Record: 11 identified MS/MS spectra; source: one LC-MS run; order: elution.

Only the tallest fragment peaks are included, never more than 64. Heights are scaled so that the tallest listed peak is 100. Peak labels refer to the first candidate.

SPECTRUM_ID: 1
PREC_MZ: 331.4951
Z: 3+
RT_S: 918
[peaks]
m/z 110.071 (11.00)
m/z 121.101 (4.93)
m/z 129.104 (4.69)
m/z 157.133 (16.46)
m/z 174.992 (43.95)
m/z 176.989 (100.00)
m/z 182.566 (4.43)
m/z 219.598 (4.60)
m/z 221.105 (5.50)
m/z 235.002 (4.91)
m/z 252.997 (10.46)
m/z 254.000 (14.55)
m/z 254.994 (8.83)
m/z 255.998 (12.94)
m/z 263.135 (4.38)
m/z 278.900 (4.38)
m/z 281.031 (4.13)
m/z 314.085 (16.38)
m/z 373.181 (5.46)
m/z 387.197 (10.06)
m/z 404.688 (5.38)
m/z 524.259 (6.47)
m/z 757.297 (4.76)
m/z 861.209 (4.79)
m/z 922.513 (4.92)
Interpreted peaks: {"immonium H": 110.071, "a2": 157.133, "y3": 387.197, "y6 2+": 404.688, "y4": 524.259}
Proposed sequence: ALM[Oxidation]HHPDR
Chance of being right: 90%
Molecular formula: C41H65N15O12S
Share of listed intensity explained: 16%
Precursor neutral mass: 991.463 Da
Stretches of unproven order: A1-L2, M3-H4, P6-R8

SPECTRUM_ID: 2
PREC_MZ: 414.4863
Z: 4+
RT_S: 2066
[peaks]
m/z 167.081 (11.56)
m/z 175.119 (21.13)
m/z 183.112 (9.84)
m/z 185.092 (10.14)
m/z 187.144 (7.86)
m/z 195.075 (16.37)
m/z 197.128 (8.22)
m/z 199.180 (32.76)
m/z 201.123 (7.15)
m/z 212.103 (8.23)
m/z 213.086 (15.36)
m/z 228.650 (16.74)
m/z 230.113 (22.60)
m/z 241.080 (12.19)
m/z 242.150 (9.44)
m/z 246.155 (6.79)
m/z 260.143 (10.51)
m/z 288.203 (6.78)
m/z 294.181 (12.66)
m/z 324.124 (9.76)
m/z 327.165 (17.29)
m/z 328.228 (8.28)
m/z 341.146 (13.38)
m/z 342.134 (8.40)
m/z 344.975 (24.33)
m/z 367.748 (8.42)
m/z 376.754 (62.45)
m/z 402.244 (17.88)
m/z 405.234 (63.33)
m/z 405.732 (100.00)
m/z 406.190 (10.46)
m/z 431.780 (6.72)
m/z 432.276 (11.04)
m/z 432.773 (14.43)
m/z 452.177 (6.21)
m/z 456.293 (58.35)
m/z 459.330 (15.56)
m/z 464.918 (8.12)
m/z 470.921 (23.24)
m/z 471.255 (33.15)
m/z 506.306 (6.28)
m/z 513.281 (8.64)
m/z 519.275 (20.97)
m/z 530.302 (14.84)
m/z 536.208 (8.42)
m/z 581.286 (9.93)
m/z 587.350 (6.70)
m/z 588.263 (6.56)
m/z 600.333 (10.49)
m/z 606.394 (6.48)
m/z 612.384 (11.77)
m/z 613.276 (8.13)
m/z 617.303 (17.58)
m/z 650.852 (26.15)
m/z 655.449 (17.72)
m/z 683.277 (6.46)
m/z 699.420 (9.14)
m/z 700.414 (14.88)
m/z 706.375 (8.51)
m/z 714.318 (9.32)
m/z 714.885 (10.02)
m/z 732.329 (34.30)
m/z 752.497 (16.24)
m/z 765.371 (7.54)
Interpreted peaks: {"a2": 199.180, "y5 2+": 260.143, "y5": 519.275, "y11 2+": 600.333, "y12 2+": 650.852, "y13-NH3 2+": 706.375, "y13 2+": 714.885}
Proposed sequence: LIQTMRPPAKPSTSK
Chance of being right: 90%
Molecular formula: C72H127N21O21S
Share of listed intensity explained: 11%
Precursor neutral mass: 1653.916 Da
Stretches of unproven order: M5-K10, P11-K15

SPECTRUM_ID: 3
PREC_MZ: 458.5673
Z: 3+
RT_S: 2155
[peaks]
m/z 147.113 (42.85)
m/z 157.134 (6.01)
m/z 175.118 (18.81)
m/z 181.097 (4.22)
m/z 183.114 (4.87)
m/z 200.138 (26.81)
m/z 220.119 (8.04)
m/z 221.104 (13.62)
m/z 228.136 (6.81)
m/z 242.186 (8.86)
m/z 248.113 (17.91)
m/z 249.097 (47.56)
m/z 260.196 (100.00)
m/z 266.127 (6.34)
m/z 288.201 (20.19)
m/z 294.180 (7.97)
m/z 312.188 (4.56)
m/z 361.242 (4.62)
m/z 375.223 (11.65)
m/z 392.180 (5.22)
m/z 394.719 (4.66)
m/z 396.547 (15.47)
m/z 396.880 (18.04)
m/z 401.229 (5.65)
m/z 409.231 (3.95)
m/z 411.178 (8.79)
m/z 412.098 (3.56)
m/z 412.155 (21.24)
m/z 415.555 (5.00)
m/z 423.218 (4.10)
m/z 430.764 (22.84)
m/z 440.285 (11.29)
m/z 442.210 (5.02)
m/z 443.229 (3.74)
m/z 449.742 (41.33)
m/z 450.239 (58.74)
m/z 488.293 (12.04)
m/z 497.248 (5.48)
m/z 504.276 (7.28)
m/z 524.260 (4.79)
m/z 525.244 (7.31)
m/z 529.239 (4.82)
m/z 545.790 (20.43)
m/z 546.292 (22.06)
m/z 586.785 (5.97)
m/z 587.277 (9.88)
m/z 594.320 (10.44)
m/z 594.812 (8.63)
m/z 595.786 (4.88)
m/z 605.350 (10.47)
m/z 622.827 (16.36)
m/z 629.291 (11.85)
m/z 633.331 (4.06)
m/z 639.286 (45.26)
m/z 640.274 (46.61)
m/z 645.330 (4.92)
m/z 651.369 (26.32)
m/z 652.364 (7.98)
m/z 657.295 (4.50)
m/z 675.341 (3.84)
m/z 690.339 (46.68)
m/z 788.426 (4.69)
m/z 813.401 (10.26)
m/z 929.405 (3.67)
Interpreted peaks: {"y1": 175.118, "y10 3+": 396.547, "y10 3+ 13C": 396.880, "y3": 409.231, "y11 3+": 415.555, "y7 2+": 430.764, "y9 2+": 545.790, "y9 2+ 13C": 546.292, "y10 2+": 594.320, "y5": 605.350, "y11 2+": 622.827}
Proposed sequence: [Acetyl]-SGPDDVRPVPHR
Chance of being right: 90%
Molecular formula: C58H92N20O19
Share of listed intensity explained: 17%
Precursor neutral mass: 1372.680 Da
Stretches of unproven order: V6-R7, P8-V9, P10-H11

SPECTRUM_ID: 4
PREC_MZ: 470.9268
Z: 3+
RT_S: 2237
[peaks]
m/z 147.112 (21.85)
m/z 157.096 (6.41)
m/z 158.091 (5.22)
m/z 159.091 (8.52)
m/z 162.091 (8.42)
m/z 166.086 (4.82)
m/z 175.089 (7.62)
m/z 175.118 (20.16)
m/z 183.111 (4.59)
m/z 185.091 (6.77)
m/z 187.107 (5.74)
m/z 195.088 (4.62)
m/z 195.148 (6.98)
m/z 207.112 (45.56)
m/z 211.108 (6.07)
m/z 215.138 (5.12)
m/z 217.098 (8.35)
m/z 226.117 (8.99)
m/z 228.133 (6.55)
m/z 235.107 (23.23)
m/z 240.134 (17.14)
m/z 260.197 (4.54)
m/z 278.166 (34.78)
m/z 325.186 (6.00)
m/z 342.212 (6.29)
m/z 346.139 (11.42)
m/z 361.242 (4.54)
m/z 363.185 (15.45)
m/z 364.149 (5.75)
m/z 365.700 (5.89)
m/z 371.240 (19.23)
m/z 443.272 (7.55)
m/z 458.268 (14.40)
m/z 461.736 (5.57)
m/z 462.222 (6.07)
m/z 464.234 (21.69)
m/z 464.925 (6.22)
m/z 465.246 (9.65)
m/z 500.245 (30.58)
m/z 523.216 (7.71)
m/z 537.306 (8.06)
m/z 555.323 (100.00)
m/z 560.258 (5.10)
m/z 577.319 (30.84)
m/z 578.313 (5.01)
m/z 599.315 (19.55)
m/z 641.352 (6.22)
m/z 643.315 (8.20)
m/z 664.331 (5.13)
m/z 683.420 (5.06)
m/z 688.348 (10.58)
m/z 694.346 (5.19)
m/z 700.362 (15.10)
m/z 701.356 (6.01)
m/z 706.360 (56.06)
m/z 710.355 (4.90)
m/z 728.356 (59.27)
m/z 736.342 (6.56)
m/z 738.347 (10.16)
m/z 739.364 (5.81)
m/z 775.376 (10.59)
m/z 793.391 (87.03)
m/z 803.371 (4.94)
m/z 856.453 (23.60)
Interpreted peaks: {"y1-NH3": 158.091, "y1": 175.118, "y5 2+": 278.166, "y6 2+": 342.212, "y3": 371.240, "y4": 458.268, "precursor-H2O 3+": 464.925, "precursor-NH3 3+": 465.246, "b4": 500.245, "y5": 555.323, "b5": 599.315, "y6": 683.420, "a6": 700.362, "b6": 728.356, "b7": 856.453}
Proposed sequence: DRLDVEKPSPVR
Chance of being right: 99%
Molecular formula: C60H103N19O20
Share of listed intensity explained: 39%
Precursor neutral mass: 1409.759 Da
Stretches of unproven order: D1-D4, P10-V11
Further peaks fit a co-eluting peptide: FSELTSEK [z=2] - y1 147.112, b2 235.107, y3 363.185, b3 364.149, y4 464.234, y5 577.319, y6 706.360, y7 793.391

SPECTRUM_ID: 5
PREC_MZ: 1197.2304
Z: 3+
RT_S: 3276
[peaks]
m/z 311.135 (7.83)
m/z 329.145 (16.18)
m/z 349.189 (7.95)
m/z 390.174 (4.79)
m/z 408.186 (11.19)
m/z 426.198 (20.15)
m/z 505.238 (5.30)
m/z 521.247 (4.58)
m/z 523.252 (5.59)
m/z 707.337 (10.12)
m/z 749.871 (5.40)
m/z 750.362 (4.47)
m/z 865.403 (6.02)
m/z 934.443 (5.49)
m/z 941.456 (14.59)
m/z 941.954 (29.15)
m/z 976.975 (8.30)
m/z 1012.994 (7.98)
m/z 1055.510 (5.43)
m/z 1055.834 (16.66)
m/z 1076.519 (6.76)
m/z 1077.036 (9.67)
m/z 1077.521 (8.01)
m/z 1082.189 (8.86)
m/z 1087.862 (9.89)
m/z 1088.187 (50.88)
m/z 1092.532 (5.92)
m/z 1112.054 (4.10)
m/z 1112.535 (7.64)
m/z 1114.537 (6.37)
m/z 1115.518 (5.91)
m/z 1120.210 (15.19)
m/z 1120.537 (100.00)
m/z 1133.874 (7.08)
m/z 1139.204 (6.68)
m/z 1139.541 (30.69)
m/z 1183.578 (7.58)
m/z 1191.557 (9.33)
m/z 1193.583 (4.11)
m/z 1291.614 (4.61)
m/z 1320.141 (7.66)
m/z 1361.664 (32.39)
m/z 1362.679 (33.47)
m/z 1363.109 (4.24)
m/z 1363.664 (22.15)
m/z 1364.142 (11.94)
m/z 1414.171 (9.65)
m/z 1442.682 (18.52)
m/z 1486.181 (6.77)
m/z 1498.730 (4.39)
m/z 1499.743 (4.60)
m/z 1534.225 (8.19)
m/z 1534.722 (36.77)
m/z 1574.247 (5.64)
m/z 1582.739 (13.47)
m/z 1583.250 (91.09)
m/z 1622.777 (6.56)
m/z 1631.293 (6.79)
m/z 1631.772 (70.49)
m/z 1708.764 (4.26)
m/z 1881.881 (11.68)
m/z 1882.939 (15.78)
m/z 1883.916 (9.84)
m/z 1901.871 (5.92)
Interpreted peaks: {"b4-H2O": 311.135, "b4": 329.145, "y3": 349.189, "b5-H2O": 408.186, "b5": 426.198, "b6-H2O": 505.238, "PASQH internal": 521.247, "b6": 523.252, "b8": 707.337, "y15 2+": 749.871, "b10": 865.403, "b11-H2O": 934.443, "y19 2+": 941.456, "y19 2+ 13C": 941.954, "y20 2+": 976.975, "y23 2+": 1076.519, "y11": 1092.532, "y24 2+": 1112.054, "y38 3+": 1139.204, "precursor-NH3 3+": 1191.557, "y12": 1193.583, "y14": 1361.664, "y14 13C": 1362.679, "y15": 1498.730, "y15 13C": 1499.743, "y34 2+": 1534.225, "y35-NH3 2+": 1574.247, "y35 2+": 1582.739, "y36-NH3 2+": 1622.777, "y36 2+": 1631.293, "b21": 1708.764, "y19": 1881.881}
Proposed sequence: SSGPPPPSGTSGSEAAAGAAAPASQHPATGTGAVQTEAMK
Chance of being right: 90%
Molecular formula: C148H237N45O57S
Share of listed intensity explained: 34%
Precursor neutral mass: 3588.669 Da
Stretches of unproven order: G3-P4, P7-S8, G9-T10, S11-A16, G18-A20, P22-Q25, P27-A28, G30-E37, A38-K40

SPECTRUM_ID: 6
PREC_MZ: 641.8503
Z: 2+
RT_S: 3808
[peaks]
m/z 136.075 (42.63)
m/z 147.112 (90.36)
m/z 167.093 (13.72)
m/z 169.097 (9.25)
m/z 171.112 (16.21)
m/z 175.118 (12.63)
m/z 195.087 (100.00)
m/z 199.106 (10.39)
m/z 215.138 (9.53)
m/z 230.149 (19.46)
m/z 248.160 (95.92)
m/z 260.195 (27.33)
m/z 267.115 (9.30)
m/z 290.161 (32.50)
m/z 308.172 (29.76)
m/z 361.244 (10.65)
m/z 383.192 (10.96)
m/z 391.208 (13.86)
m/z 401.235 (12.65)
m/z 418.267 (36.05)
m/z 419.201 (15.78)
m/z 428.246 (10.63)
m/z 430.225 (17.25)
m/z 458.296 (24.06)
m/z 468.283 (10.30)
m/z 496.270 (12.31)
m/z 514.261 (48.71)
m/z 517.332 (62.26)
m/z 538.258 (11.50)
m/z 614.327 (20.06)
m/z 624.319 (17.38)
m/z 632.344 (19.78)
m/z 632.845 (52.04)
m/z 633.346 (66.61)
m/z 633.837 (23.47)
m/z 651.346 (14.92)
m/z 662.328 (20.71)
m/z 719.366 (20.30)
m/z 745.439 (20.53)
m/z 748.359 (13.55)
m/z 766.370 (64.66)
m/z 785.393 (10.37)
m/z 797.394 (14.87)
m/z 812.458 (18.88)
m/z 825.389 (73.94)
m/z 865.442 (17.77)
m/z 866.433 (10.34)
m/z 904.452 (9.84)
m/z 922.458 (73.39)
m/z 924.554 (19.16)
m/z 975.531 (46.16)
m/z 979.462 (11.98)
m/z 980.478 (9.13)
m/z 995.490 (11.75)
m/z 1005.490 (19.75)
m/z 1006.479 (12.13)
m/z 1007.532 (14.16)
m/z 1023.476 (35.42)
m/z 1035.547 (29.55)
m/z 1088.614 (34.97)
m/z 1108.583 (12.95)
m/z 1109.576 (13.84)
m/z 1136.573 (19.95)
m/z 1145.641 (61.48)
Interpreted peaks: {"y1": 147.112, "a2": 167.093, "GL internal": 171.112, "b2": 195.087, "LT internal": 215.138, "y2-H2O": 230.149, "y2": 248.160, "b3-H2O": 290.161, "b3": 308.172, "y3": 361.244, "b4-H2O": 391.208, "y4-NH3": 401.235, "y4": 418.267, "y5": 517.332, "b5": 538.258, "precursor-H2O 2+": 632.845, "precursor-NH3 2+": 633.346, "b6": 651.346, "y7": 745.439, "b7-H2O": 748.359, "b7": 766.370, "b8": 865.442, "b9-H2O": 904.452, "b9": 922.458, "y9": 975.531, "b10": 1035.547, "y10": 1088.614, "b11": 1136.573, "y11": 1145.641}
Proposed sequence: HGLTELDVGITK
Chance of being right: 99%
Molecular formula: C56H95N15O19
Share of listed intensity explained: 62%
Precursor neutral mass: 1281.686 Da
Stretches of unproven order: T4-E5
Further peaks fit a co-eluting peptide: RFDVSGYPTLK [z=2] - y2 260.195, b3 419.201, y4 458.296, b6 662.328, b7 825.389

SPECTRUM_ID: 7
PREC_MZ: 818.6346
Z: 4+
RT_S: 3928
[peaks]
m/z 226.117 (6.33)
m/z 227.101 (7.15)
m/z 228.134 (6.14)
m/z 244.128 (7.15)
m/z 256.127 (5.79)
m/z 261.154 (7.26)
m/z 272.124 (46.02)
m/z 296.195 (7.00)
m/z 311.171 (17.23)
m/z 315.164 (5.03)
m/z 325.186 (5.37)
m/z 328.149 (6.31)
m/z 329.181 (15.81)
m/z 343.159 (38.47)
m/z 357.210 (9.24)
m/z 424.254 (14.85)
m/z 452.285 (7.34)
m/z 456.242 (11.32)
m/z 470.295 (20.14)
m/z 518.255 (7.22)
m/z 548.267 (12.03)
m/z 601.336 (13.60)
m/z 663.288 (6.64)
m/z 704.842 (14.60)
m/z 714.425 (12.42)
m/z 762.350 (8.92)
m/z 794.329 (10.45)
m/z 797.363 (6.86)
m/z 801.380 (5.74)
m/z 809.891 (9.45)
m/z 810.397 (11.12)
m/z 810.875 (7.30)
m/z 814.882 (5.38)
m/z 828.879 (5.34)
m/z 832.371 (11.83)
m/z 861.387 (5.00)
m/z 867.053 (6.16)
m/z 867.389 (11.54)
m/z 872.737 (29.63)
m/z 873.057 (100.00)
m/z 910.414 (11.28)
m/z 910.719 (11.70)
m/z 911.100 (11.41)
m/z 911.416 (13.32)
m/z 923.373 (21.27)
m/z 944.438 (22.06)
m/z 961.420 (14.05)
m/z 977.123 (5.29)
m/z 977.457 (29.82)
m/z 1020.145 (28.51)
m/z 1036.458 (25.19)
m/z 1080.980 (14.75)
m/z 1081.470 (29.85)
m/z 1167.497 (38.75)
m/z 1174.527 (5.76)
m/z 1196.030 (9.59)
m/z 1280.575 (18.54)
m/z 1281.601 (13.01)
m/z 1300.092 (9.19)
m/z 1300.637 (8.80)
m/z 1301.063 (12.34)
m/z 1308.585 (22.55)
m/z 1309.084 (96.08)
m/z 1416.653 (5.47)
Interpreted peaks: {"VGA internal": 228.134, "a3": 244.128, "b3": 272.124, "a4": 315.164, "PET internal": 328.149, "y3-H2O": 329.181, "b4": 343.159, "PETK internal": 456.242, "y5": 518.255, "y21 3+": 797.363, "y8": 832.371, "y23 3+": 872.737, "y16 2+": 910.414, "y9": 961.420, "y26 3+": 977.123, "y19 2+": 1080.980, "y11": 1174.527, "y23-NH3 2+": 1300.092, "y23 2+": 1308.585}
Proposed sequence: DVGAVTIPETKPEDVKEEC[Carbamidomethyl]NVENAENGEAK
Chance of being right: 90%
Molecular formula: C135H219N37O55S
Share of listed intensity explained: 27%
Precursor neutral mass: 3270.509 Da
Stretches of unproven order: D1-G3, V5-I7, P8-E9, T10-K11, P12-D14, V15-C19, N20-V21, N23-E25, N26-K30
Further peaks fit a co-eluting peptide: IDKLMIEMDGTENK [z=2] - y2 261.154, b3 357.210, b4 470.295, y5 548.267, b5 601.336, y6 663.288, b6 714.425, y7 794.329, y8 923.373, y9 1036.458, y10 1167.497, y11 1280.575

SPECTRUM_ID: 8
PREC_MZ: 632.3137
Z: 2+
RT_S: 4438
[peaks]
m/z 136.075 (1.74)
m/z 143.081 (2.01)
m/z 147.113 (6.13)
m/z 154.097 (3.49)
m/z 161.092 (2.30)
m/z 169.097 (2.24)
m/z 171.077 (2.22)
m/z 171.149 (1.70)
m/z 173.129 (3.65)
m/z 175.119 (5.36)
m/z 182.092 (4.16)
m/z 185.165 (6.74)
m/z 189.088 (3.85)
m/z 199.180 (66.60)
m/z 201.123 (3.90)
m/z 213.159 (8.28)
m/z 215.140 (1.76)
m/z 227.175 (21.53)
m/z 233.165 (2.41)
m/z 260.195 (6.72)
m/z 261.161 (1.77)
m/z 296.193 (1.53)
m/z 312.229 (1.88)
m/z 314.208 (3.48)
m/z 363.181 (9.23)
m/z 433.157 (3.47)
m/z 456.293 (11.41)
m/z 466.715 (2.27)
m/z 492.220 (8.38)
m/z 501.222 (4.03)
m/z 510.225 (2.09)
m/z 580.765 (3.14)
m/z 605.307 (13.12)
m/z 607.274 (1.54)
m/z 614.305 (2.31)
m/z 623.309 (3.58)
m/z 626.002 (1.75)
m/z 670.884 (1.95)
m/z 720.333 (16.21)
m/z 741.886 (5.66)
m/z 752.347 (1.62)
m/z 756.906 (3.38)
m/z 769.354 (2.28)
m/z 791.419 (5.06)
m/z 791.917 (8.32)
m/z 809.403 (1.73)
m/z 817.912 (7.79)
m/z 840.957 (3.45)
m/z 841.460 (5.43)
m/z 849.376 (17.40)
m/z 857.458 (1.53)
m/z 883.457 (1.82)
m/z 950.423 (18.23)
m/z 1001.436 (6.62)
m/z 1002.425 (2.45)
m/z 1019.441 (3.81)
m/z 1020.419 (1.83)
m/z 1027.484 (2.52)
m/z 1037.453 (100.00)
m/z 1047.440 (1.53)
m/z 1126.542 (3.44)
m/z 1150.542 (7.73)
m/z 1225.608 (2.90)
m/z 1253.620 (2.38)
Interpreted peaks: {"ST-CO internal": 161.092, "ST-H2O internal": 171.077, "LS-CO internal": 173.129, "y1": 175.119, "ST internal": 189.088, "a2": 199.180, "LS internal": 201.123, "b2": 227.175, "b3-H2O": 296.193, "b3": 314.208, "y3": 363.181, "STED internal": 433.157, "y8-H2O 2+": 466.715, "y4": 492.220, "y9-H2O 2+": 510.225, "y5": 605.307, "precursor-H2O 2+": 623.309, "y6": 720.333, "y7": 849.376, "y8": 950.423, "y9-H2O": 1019.441, "y9-NH3": 1020.419, "y9": 1037.453, "y10": 1150.542}
Proposed sequence: LLSTEDIEGMR
Chance of being right: 99%
Molecular formula: C52H90N14O20S
Share of listed intensity explained: 69%
Precursor neutral mass: 1262.613 Da
Stretches of unproven order: G9-M10

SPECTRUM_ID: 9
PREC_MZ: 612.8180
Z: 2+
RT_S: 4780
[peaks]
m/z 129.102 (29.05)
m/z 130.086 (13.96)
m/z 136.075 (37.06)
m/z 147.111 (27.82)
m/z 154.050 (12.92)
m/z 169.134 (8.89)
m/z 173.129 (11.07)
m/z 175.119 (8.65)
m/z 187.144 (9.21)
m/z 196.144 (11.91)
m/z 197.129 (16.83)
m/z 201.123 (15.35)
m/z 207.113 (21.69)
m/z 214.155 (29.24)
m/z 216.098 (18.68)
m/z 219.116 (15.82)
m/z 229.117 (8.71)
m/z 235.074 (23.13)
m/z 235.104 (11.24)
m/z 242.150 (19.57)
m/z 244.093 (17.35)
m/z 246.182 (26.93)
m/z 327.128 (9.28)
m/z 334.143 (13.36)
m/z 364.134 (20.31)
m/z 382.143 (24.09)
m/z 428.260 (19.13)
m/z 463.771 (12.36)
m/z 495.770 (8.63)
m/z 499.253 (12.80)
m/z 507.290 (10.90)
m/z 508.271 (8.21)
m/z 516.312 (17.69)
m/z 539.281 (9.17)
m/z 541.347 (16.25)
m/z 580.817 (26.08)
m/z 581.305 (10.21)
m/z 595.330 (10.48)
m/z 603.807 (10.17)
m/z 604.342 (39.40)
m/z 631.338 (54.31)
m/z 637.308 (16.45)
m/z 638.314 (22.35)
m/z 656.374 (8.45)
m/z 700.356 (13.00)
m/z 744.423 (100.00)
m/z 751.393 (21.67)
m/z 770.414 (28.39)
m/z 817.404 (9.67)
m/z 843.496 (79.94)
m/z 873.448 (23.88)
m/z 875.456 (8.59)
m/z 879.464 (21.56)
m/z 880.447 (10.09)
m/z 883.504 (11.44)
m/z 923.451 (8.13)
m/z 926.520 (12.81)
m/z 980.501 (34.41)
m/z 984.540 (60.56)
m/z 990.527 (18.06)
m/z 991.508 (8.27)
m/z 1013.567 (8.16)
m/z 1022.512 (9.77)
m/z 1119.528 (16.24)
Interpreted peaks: {"y1-H2O": 129.102, "y1-NH3": 130.086, "y1": 147.111, "a2": 207.113, "b2": 235.104, "y2": 246.182, "SM[Oxidation]V internal": 334.143, "b3-H2O": 364.134, "b3": 382.143, "y9-CH4SO 2+": 463.771, "y9 2+": 495.770, "y5": 516.312, "y10 2+": 539.281, "precursor-CH4SO 2+": 580.817, "precursor-H2O 2+": 603.807, "y6": 631.338, "y7": 744.423, "y8": 843.496, "y9": 990.527, "y10-CH4SO": 1013.567}
Proposed sequence: FSM[Oxidation]VIDNGVVK
Chance of being right: 99%
Molecular formula: C54H89N13O17S
Share of listed intensity explained: 42%
Precursor neutral mass: 1223.621 Da
Stretches of unproven order: N7-V9

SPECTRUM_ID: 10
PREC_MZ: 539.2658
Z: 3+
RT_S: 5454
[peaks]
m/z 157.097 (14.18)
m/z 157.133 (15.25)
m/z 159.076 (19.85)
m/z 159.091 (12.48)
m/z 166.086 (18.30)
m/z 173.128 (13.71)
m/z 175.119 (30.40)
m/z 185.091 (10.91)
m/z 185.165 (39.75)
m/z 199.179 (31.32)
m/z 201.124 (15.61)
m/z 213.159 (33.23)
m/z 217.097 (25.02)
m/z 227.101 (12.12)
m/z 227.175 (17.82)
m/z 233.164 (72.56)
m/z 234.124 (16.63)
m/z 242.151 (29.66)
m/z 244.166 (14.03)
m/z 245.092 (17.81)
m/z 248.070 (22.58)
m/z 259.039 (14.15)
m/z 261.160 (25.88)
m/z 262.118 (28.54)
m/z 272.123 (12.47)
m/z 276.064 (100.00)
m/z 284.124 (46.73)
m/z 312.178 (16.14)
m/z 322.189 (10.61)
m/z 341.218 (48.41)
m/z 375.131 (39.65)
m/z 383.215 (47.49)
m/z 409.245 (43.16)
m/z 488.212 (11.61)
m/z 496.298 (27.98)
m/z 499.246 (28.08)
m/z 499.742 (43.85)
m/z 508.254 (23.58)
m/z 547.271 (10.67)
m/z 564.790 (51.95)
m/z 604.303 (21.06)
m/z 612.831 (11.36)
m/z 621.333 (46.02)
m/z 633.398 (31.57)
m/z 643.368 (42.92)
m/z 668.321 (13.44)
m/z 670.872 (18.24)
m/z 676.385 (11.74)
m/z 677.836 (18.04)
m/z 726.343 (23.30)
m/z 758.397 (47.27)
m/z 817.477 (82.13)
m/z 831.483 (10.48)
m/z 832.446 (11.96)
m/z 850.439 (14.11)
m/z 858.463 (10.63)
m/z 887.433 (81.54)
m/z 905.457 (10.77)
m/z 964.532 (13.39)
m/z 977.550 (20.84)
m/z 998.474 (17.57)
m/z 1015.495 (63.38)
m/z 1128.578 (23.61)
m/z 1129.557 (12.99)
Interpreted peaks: {"y1": 175.119, "VL-CO internal": 185.165, "LL-CO internal": 199.179, "VL internal": 213.159, "LL internal": 227.175, "FL-CO internal": 233.164, "LQ internal": 242.151, "a2": 248.070, "FL internal": 261.160, "b2": 276.064, "y2": 312.178, "y5 2+": 322.189, "b3": 375.131, "y3": 383.215, "b4": 488.212, "y4": 496.298, "y8-H2O 2+": 499.246, "y8-NH3 2+": 499.742, "y8 2+": 508.254, "y9 2+": 564.790, "y10-NH3 2+": 612.831, "y10 2+": 621.333, "y5": 643.368, "y11 2+": 670.872, "y6": 758.397, "y7": 887.433, "y8-NH3": 998.474, "y8": 1015.495, "y9": 1128.578}
Proposed sequence: DC[Carbamidomethyl]VLLQEDFLAHR
Chance of being right: 99%
Molecular formula: C70H110N20O22S
Share of listed intensity explained: 60%
Precursor neutral mass: 1614.776 Da
Stretches of unproven order: D1-C2

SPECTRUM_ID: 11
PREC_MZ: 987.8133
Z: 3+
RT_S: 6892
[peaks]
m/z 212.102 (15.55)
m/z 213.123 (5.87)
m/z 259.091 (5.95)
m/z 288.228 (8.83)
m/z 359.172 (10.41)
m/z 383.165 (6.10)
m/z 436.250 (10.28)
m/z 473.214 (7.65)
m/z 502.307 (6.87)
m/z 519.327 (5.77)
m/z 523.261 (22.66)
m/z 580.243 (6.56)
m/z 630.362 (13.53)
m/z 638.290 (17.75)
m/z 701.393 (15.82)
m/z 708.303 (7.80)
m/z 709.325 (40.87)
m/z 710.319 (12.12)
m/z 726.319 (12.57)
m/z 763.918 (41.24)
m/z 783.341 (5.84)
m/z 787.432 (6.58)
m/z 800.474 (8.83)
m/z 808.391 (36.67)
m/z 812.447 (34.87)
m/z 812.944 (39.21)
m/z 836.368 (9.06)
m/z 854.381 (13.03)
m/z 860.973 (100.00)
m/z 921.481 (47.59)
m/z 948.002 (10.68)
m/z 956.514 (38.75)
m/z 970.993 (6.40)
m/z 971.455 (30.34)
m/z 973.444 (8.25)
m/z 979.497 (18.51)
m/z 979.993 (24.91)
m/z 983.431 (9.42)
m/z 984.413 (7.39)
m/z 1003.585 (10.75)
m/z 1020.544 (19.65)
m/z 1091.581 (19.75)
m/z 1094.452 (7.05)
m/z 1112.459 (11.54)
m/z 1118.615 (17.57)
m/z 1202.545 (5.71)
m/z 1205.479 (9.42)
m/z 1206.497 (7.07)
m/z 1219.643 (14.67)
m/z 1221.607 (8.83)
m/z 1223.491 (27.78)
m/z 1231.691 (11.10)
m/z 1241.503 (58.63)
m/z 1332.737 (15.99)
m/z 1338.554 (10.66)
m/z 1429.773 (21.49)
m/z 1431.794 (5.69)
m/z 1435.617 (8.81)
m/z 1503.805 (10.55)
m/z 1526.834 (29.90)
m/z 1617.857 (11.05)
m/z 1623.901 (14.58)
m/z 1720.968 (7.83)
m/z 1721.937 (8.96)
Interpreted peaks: {"GGP internal": 212.102, "EE internal": 259.091, "b6": 383.165, "y4": 523.261, "b9-H2O": 580.243, "PPPPLQ internal": 630.362, "y5": 638.290, "b10-H2O": 708.303, "y6": 709.325, "b10": 726.319, "y14 2+": 763.918, "b11": 783.341, "y7": 808.391, "y15 2+": 812.447, "y15 2+ 13C": 812.944, "b12-H2O": 836.368, "b12": 854.381, "y16 2+": 860.973, "y8": 921.481, "b13": 983.431, "y9": 1020.544, "y10": 1091.581, "b14-H2O": 1094.452, "b14": 1112.459, "y11": 1219.643, "b15-H2O": 1223.491, "b15": 1241.503, "y12": 1332.737, "b16": 1338.554, "y13": 1429.773, "b17": 1435.617, "y14": 1526.834, "y15": 1623.901, "y16": 1720.968}
Proposed sequence: GGGPGGGGTQGAEEEPPPPLQAVLVADSFNR
Chance of being right: 99%
Molecular formula: C127H197N37O45
Share of listed intensity explained: 68%
Precursor neutral mass: 2960.418 Da
Stretches of unproven order: G1-G6, G7-Q10, S28-R31

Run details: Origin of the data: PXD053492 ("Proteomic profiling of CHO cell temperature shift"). Source species: Cricetulus griseus. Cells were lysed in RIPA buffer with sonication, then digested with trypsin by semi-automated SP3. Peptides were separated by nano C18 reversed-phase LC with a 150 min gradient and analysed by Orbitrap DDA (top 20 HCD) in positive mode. Sample conditions: strain: CHO-K1 (monoclonal antibody producing); material: cells; medium: SFM-II; treatment: temperature shift to 31 °C. Enzymatic digestion was performed using trypsin. Instrument = Orbitrap Eclipse; fragmentation = HCD.